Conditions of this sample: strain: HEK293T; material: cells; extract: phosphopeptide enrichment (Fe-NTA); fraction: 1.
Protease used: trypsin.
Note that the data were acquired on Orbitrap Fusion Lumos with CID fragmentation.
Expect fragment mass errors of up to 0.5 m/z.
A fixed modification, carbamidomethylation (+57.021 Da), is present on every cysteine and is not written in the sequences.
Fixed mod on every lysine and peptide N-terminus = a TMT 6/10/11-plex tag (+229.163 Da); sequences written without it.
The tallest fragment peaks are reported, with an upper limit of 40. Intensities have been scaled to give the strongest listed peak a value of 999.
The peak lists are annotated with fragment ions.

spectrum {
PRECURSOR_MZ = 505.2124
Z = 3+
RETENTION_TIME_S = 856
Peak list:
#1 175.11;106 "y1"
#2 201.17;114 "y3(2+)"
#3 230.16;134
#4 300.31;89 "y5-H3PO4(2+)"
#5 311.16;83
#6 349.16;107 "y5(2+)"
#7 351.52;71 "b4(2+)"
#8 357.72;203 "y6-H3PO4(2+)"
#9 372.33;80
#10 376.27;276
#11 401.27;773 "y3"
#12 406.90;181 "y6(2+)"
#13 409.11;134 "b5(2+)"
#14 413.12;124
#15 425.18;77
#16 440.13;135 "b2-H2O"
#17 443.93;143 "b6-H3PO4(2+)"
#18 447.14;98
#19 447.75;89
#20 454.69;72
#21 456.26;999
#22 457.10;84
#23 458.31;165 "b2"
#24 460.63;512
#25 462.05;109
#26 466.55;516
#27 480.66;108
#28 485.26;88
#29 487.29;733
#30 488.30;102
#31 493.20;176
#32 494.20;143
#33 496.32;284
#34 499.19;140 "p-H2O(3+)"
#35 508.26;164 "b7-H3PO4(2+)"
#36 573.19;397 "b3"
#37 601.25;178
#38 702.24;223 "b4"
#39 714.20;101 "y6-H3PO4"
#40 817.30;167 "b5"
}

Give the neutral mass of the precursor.
Result 1512.615 Da; calc: (m/z − 1.00728) × 3.

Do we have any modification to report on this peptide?
Yes. Modification(s): phosphorylation on S6.

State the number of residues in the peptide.
Peptide length = 10 residues.

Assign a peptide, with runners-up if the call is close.
EVDEDS[Phospho]EPER
Posterior probability: 0.99
Lower-ranked matches: none close